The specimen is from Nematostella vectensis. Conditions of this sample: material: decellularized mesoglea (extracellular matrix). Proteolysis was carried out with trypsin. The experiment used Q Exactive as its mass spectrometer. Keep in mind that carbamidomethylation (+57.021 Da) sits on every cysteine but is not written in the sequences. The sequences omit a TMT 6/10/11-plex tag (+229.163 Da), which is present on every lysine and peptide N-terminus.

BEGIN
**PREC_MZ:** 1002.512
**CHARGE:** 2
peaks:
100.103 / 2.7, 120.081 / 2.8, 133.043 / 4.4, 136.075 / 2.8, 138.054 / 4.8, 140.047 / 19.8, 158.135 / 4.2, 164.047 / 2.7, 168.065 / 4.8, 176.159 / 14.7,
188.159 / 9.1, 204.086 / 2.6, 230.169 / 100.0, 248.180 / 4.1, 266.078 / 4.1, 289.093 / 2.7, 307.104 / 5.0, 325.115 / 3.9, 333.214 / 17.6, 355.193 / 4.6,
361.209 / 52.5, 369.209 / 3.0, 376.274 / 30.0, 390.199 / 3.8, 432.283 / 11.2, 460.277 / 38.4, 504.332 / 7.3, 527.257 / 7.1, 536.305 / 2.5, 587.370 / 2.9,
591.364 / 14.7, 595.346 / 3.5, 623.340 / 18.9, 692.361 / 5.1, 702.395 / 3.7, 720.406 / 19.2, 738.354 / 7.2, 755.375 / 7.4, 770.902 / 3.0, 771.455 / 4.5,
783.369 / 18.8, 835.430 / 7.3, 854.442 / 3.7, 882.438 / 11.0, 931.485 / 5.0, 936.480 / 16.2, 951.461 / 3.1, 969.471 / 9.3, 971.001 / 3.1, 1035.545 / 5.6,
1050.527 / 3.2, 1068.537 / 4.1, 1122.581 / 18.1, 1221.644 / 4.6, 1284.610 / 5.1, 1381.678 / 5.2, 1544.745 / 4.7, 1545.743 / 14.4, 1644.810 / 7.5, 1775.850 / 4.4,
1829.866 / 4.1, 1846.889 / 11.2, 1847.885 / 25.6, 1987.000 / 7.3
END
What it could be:
#1 MVYCVSVTDESQK 0.99
Molecular formula: C80[13C]8H144N18[15N]2O28S2
Calculated mass: 2003.0109 Da
Bonds covered: 12 of 12
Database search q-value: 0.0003
Annotated peaks: 376.274 -> y1+, 504.332 -> y2+, 591.364 -> y3+, 720.406 -> y4+, 835.430 -> y5+, 936.480 -> y6+, 1035.545 -> y7+, 1122.581 -> y8+, 1221.644 -> y9+, 1381.678 -> y10+, 1544.745 -> y11+, 361.209 -> b1+, 460.277 -> b2+, 623.340 -> b3+, 783.369 -> b4+, 882.438 -> b5+, 969.471 -> b6+, 1068.537 -> b7+, 1284.610 -> b9+, 702.395 -> y4-H2O+, 951.461 -> b6-H2O+, 1050.527 -> b7-H2O+, 333.214 -> a1+, 432.283 -> a2+, 595.346 -> a3+, 755.375 -> a4+, 854.442 -> a5+, 133.043 -> immonium C(cam), 136.075 -> immonium Y, 230.169 -> intact tag